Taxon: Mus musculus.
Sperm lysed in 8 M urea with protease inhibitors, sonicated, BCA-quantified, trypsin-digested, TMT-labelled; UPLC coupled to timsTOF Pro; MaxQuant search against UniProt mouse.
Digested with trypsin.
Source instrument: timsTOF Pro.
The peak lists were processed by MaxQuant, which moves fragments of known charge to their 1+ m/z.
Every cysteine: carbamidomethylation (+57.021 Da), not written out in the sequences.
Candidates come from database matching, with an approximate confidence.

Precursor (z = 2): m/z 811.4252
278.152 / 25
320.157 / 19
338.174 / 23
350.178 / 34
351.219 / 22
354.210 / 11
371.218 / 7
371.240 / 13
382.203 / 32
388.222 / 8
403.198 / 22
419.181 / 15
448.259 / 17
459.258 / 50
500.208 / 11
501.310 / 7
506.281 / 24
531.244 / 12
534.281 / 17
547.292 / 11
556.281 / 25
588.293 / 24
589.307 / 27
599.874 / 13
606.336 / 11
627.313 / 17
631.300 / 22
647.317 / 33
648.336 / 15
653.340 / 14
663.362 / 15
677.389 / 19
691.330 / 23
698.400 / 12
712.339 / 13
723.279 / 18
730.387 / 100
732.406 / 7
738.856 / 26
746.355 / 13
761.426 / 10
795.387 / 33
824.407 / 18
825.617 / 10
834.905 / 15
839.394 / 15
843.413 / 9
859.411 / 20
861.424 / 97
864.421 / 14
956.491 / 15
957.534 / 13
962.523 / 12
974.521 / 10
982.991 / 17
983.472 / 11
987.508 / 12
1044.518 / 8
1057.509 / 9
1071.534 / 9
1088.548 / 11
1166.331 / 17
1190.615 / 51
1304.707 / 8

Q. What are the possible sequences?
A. GVYLTNIMPQGVAMK
Match probability: 99%

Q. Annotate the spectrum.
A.
mz,ion
278.152,y2
320.157,b3
448.259,y4
631.300,b6-NH3
648.336,b6
730.387,y7
761.426,b7
861.424,y8
974.521,y9
1071.534,y10-NH3
1088.548,y10

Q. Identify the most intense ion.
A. m/z 730.387 is labelled y7, which refers to the last 7 residues (PQGVAMK), charge 1+.